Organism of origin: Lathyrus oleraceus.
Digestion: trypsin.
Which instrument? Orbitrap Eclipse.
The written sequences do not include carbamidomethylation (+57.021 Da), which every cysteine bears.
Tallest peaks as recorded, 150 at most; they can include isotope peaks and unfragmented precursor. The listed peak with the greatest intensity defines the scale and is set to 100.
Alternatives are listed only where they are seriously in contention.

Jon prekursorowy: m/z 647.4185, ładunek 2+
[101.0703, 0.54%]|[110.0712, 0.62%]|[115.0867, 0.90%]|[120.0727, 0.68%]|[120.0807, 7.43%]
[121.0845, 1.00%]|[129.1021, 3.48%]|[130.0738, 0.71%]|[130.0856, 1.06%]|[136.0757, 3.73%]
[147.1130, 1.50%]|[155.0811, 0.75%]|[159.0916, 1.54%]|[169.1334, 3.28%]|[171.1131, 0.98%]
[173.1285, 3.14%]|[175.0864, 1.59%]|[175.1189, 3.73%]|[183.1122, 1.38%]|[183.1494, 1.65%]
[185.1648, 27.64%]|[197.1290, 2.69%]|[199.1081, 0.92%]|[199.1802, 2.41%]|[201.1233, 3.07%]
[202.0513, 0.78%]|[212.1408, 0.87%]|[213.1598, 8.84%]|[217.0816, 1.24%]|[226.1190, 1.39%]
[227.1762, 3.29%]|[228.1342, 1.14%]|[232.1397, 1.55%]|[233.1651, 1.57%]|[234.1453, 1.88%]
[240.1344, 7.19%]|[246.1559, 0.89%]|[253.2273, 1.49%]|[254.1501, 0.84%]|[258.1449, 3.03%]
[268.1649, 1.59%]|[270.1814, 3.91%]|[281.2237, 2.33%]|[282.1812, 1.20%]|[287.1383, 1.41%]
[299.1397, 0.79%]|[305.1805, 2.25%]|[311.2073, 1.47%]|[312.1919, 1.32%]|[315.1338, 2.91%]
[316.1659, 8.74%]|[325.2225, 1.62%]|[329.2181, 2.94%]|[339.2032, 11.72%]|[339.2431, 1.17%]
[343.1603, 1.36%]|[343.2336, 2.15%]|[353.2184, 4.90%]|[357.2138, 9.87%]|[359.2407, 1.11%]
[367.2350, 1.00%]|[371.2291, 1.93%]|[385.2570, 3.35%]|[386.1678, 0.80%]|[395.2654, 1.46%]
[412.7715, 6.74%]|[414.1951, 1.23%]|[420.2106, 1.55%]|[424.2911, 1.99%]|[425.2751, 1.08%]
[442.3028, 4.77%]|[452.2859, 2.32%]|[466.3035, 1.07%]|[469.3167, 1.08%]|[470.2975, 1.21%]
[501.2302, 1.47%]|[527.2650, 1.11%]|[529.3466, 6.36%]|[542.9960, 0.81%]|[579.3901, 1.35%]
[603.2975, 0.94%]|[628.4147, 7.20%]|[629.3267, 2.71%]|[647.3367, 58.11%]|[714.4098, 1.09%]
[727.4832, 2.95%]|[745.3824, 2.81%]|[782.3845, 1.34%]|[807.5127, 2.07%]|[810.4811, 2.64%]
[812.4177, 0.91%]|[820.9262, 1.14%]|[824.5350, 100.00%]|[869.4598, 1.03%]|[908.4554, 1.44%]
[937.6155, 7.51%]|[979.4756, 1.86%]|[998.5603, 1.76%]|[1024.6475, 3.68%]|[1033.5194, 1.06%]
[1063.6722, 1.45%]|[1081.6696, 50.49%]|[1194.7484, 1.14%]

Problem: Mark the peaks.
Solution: 824.54 = y8; 1081.67 = y11; 185.16 = a2; 339.20 = b4-H2O; 357.21 = b4; 213.16 = b2; 937.62 = y9; 628.41 = y6; 240.13 = internal-IGS-H2O; 412.77 = y8++; 529.35 = y5; 353.22 = internal-PVVG; 442.30 = a5; 270.18 = b3; 175.12 = y1; 1024.65 = y10; 227.18 = internal-LL; 169.13 = internal-PV-CO; 173.13 = internal-SL-CO; 201.12 = internal-SL; 258.14 = internal-IGS; 727.48 = y7; 329.22 = a4; 197.13 = internal-PV; 199.18 = internal-LL-CO; 452.29 = b5-H2O; 807.51 = y8-NH3; 371.23 = internal-IGSL; 1063.67 = y11-H2O; 183.11 = internal-SL-H2O; 579.39 = internal-PVVGLL; 470.30 = b5; 1194.75 = y12; 359.24 = y3; 469.32 = y9++; 466.30 = internal-PVVGL; 171.11 = internal-IG; 246.16 = y2

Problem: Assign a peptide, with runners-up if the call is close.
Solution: VIGSLPVVGLLAR [high]

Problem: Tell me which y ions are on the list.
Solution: y1, y2, y3, y5, y6, y7, y8, y9, y10, y11 and y12.

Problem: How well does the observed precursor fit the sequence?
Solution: The error is +3.4 ppm relative to the theoretical m/z of 647.4163.

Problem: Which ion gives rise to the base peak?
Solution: m/z 824.5350 is y8: the last 8 residues (PVVGLLAR), charge 1+.